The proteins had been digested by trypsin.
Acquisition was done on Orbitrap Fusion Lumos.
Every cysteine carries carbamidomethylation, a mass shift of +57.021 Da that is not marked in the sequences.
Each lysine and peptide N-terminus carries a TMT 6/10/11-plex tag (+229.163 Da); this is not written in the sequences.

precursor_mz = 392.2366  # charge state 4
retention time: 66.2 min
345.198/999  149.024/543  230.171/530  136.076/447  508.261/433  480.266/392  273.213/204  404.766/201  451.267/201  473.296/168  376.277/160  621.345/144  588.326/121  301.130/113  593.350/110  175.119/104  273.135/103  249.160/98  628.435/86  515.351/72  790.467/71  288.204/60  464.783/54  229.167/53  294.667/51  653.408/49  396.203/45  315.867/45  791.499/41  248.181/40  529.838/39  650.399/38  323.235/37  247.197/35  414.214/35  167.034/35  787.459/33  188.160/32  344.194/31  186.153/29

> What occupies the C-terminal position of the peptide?
K, lysine.

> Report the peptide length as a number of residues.
Peptide length = 8 residues.

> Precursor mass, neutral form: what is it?
Mass (neutral) 1564.917 Da, computed as (m/z − 1.00728) × 4.

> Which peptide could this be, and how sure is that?
DYLHYIRK
How sure: 99%

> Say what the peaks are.
imm. Y (136.076), cleaved tag (230.171), internal-HY-CO (273.135), internal-HY (301.130), y5+++ (315.867), y3++ (323.235), b1 (345.198), y1 (376.277), y4++ (404.766), internal-YLH (414.214), y5-NH3++ (464.783), y5++ (473.296), a2 (480.266), b2 (508.261), y2-NH3 (515.351), y6++ (529.838), a3 (593.350), b3 (621.345), y3-NH3 (628.435), y4-NH3 (791.499)

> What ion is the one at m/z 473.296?
The peak at m/z 473.296 comes from y5++, that is, the last 5 residues (HYIRK), charge 2+.

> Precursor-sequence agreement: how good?
The theoretical value, m/z 392.2356, yields a relative error of +2.6 ppm.

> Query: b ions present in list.
b1, b2 and b3.